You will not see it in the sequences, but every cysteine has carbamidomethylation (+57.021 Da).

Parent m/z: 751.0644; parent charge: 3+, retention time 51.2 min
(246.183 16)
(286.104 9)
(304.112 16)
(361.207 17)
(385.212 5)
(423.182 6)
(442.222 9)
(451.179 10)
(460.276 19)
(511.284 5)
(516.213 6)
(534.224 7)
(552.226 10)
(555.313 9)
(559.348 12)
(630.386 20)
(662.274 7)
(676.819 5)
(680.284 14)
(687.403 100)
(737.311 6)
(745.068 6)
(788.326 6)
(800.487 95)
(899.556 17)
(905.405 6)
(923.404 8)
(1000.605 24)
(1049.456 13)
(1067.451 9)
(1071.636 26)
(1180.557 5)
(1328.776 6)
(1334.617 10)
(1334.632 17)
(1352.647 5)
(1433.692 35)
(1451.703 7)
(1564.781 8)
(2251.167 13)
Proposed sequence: STDFTGAGSVGSIATVIGAVVDVK
Probability correct: 99%
Also possible: -
PTMs: none | Formula: C98H163N25O35 | Theoretical neutral mass: 2250.1743 Da | Error: -1.3 ppm | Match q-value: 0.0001 | Observed mass: 2250.171 Da | Order not fixed by the main ion series: S1-D3, G6-A7, S9-V10, G11-S12, V23-K24
Assignments:
(246.183 16) = y2
(286.104 9) = b3-H2O
(304.112 16) = b3
(361.207 17) = y3
(385.212 5) = ?
(423.182 6) = ?
(442.222 9) = ?
(451.179 10) = b4
(460.276 19) = y4
(511.284 5) = ?
(516.213 6) = ?
(534.224 7) = b5-H2O
(552.226 10) = b5
(555.313 9) = ?
(559.348 12) = y5
(630.386 20) = y6
(662.274 7) = b7-H2O
(676.819 5) = ?
(680.284 14) = b7
(687.403 100) = y7
(737.311 6) = b8
(745.068 6) = prec-H2O^3+
(788.326 6) = ?
(800.487 95) = y8
(899.556 17) = y9
(905.405 6) = b10-H2O
(923.404 8) = b10
(1000.605 24) = y10
(1049.456 13) = b12-H2O
(1067.451 9) = b12
(1071.636 26) = y11
(1180.557 5) = b13
(1328.776 6) = y14
(1334.617 10) = b15-H2O
(1334.632 17) = ?
(1352.647 5) = b15
(1433.692 35) = b16-H2O
(1451.703 7) = b16
(1564.781 8) = b17
(2251.167 13) = prec

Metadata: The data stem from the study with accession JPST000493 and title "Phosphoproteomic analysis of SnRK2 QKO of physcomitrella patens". Conditions of this sample: organism: Physcomitrella patens. Digestion: trypsin. The mass spectrometer was TripleTOF 5600.